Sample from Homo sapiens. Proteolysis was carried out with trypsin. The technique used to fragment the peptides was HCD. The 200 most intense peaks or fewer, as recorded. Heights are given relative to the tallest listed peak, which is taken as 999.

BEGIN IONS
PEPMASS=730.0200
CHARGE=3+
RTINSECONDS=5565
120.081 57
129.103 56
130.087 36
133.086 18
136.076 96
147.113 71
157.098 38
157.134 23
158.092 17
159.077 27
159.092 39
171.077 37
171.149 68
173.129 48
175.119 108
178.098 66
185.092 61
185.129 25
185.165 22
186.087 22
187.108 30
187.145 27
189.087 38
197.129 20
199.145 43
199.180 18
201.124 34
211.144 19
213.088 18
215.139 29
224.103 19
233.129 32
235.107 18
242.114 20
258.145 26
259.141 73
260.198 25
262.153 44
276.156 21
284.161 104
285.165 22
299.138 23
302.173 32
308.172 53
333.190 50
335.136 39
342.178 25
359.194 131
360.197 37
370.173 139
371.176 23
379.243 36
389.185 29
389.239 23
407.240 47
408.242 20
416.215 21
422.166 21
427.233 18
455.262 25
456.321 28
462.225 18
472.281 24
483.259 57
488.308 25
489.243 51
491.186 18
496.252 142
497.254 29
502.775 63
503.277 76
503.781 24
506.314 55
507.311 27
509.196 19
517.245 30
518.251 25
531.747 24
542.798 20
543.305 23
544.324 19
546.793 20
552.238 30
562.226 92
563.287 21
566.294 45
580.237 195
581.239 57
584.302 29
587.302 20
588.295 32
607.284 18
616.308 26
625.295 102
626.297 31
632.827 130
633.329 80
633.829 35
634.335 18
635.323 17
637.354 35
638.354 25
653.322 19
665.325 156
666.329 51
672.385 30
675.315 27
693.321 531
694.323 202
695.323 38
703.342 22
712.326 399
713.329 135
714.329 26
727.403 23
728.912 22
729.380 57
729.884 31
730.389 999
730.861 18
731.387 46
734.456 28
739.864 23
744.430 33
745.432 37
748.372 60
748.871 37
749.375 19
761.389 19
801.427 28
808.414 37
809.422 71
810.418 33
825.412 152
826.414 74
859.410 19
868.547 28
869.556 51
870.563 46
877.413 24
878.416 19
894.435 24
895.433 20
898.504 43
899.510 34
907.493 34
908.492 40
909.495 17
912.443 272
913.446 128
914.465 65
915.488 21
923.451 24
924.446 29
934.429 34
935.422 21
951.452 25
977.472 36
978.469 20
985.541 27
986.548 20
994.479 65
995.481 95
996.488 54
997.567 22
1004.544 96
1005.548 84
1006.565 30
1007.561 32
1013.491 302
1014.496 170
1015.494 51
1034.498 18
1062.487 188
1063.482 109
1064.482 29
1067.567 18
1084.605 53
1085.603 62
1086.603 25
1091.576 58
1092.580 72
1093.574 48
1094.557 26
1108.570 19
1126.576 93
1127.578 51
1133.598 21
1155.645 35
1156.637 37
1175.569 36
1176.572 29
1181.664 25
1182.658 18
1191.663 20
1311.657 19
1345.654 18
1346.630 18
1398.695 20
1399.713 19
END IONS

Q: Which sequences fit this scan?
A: (ac)-YESSALPSGQLTSLSEYASR (prob. 99%)

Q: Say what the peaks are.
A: 175.119 = y1+, 262.153 = y2+, 333.190 = y3+, 496.252 = y4+, 625.295 = y5+, 712.326 = y6+, 825.412 = y7+, 912.443 = y8+, 1013.491 = y9+, 1126.576 = y10+, 1311.657 = y12+, 1398.695 = y13+, 748.372 = y14++, 934.429 = b9+, 1062.487 = b10+, 1175.569 = b11+, 158.092 = y1-NH3+, 607.284 = y5-H2O+, 894.435 = y8-H2O+, 995.481 = y9-H2O+, 1108.570 = y10-H2O+, 739.864 = y14-NH3++, 1346.630 = b13-NH3+, 224.103 = int. PSG-H2O, 242.114 = int. PSG, 284.161 = int. LTS-H2O, 302.173 = int. LTS, 359.194 = int. SSAL, 370.173 = int. PSGQ, 483.259 = int. PSGQL, 584.302 = int. PSGQLT, 136.076 = Y immonium, 285.165 = int. LTS-H2O isotope, 360.197 = int. SSAL isotope, 371.176 = int. PSGQ isotope, 497.254 = y4+ isotope, 626.297 = y5+ isotope, 713.329 = y6+ isotope, 714.329 = y6+ 2nd isotope, 748.871 = y14++ isotope, 749.375 = y14++ 2nd isotope, 826.414 = y7+ isotope, 895.433 = y8-H2O+ isotope, 913.446 = y8+ isotope, 996.488 = y9-H2O+ isotope, 1014.496 = y9+ isotope, 1015.494 = y9+ 2nd isotope, 1063.482 = b10+ isotope, 1064.482 = b10+ 2nd isotope, 1127.578 = y10+ isotope, 1176.572 = b11+ isotope

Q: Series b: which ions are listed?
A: b9, b10 and b11.

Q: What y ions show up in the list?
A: y1, y2, y3, y4, y5, y6, y7, y8, y9, y10, y12, y13 and y14.

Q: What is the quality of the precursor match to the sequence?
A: Calculated m/z: 730.0183; error: +2.3 ppm.

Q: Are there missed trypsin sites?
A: No.